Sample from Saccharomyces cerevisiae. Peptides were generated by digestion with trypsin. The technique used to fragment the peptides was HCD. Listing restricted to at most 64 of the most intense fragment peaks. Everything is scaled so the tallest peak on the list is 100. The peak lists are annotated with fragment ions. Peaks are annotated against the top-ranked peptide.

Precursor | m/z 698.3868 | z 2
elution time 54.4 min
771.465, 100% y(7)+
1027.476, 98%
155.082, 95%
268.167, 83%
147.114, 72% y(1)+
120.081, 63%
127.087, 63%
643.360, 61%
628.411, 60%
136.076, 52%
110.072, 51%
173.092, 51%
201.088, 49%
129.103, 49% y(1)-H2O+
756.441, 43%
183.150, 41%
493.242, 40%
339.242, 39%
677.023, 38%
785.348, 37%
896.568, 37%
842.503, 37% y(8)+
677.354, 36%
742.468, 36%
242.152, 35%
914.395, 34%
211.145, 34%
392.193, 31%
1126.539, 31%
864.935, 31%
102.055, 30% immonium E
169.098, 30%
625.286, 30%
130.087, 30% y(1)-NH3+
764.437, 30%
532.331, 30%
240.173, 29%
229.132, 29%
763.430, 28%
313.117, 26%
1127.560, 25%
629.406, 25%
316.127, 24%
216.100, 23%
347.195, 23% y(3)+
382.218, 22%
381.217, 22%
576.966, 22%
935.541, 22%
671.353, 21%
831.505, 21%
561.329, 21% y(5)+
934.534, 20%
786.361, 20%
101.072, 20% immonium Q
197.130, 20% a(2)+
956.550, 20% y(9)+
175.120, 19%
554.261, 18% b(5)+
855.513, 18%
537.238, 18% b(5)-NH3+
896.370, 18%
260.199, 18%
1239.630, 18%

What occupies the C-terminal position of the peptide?
K, lysine.

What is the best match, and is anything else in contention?
[Gln->pyro-Glu]-QITNNAPLTLAEK
Posterior probability: 90%
Close rivals: none

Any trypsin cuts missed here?
None present.

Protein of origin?
Homocitrate dehydratase, mitochondrial (ACO2, P39533), residues 47 to 59.

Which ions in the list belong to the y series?
y1, y3, y5, y7, y8 and y9.